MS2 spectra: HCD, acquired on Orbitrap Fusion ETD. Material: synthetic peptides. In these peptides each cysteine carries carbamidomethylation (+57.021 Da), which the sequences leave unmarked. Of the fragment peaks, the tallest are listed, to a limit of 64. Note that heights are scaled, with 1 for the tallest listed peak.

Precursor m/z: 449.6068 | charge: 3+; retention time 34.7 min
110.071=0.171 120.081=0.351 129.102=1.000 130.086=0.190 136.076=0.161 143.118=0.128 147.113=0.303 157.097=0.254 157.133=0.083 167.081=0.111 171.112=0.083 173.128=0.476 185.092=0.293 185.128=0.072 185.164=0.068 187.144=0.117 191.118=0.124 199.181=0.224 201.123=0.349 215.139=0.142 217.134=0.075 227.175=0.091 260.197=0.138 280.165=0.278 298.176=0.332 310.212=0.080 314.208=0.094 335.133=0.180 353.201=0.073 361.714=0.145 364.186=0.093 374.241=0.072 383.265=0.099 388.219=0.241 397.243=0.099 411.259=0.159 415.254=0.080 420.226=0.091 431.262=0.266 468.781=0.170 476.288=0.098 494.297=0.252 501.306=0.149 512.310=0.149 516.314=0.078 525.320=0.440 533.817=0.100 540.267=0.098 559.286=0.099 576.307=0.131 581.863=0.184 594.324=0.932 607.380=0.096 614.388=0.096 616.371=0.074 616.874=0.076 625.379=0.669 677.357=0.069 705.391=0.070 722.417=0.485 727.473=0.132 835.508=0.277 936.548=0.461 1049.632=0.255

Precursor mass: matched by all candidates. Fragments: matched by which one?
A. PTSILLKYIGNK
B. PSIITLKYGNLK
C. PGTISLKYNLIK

Option: B; peptide: PSIITLKYGNLK.

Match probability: 99%
Ion assignments: 129.102 y1-H2O+; 594.324 y5+; 722.417 y6+; 173.128 internal SI-CO; 936.548 y8+; 525.320 y9++; 201.123 internal SI; 298.176 b3+; 147.113 y1+; 185.092 b2+; 280.165 b3-H2O+; 835.508 y7+; 431.262 y4+; 1049.632 y9+; 157.097 a2+; 494.297 b5-H2O+; 199.181 internal II-CO; 130.086 y1-NH3+; 581.863 y10++; 335.133 internal YGN; 468.781 y8++; 136.076 immonium Y; 411.259 b4+; 512.310 b5+; 361.714 y6++; 215.139 internal IT; 260.197 y2+; 187.144 internal IT-CO; 167.081 b2-H2O+; 383.265 a4+; 607.380 b6-H2O+; 314.208 internal SII; 227.175 internal II; 415.254 internal SIIT; 516.314 y9-H2O++; 616.874 y11-NH3++; 616.371 y11-H2O++; 353.201 y6-NH3++; 374.241 y3+; 705.391 y6-NH3+